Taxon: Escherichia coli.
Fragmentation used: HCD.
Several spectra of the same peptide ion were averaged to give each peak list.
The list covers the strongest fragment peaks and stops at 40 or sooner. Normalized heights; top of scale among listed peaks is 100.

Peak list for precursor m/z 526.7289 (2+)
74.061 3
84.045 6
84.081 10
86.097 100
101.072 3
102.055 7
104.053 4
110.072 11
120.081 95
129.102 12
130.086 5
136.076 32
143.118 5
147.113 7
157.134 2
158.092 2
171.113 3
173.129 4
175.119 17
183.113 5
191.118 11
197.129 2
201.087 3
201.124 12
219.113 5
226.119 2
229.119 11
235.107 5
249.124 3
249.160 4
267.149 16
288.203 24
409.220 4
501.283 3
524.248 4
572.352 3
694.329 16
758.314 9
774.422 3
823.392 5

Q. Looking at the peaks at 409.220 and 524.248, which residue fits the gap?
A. Spacing 115.028 -> aspartate (D), residue mass 115.027.

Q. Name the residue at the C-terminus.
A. R, that is, arginine.

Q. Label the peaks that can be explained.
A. M immonium at 104.053 | F immonium at 120.081 | y(1)-NH3 at 158.092 | y(1) at 175.119 | a(2) at 267.149 | y(3) at 409.220 | y(4) at 524.248 | y(6) at 758.314

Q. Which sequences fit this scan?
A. FFSM[Oxidation]DFSR (near certain, 99%)